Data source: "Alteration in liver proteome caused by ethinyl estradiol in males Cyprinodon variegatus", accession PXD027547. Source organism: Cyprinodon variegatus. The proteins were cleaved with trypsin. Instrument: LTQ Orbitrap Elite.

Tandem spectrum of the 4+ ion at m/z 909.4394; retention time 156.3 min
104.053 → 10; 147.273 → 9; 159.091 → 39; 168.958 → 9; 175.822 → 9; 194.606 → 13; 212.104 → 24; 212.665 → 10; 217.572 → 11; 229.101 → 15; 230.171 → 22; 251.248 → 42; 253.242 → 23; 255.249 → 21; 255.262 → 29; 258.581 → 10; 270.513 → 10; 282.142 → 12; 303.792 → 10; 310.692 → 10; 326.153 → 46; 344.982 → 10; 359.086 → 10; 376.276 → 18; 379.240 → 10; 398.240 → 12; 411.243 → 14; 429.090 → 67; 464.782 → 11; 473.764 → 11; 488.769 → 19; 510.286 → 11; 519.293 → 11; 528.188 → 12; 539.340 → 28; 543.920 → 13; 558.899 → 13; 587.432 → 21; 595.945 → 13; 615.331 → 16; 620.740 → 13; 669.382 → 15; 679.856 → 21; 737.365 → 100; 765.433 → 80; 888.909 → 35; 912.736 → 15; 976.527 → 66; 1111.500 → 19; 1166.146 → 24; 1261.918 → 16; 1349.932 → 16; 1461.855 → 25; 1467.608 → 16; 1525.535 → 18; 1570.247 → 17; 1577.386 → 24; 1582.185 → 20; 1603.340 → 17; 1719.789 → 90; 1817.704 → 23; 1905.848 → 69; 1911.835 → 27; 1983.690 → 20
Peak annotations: {"376.276": "y(1)+", "539.340": "y(2)+", "765.433": "y(4)+", "976.527": "y(6)+", "488.769": "y(6)++", "587.432": "b(1)+", "464.782": "b(4)++", "615.331": "b(6)++", "679.856": "b(7)++", "737.365": "b(8)++", "1719.789": "b(10)+", "888.909": "b(11)++", "1905.848": "b(12)+", "1467.608": "y(22)-NH3++", "212.104": "PN internal", "229.101": "PM internal", "326.153": "PPM internal", "104.053": "M immonium", "159.091": "W immonium", "230.171": "intact tag"}
Shortlist:
1. [TMT6plex]-K[TMT6plex]PEDWDEDMDGEWEPPMIPNPEYK[TMT6plex] 99%
Molecular formula: C155[13C]12H243N32[15N]3O51S2
Monoisotopic mass: 3633.7252 Da
Error: +0.9 ppm
Explained intensity: 50%
Cleavages seen: 12 of 23
Protein: Calreticulin (A0A3Q2G0E5)
Location: 248-271
Organism: Cyprinodon variegatus
Observed mass: 3633.728 Da
Residues the ladder does not order: P2-D4, W5-D6, M9-D10, W13-I18, P19-N20, P21-E22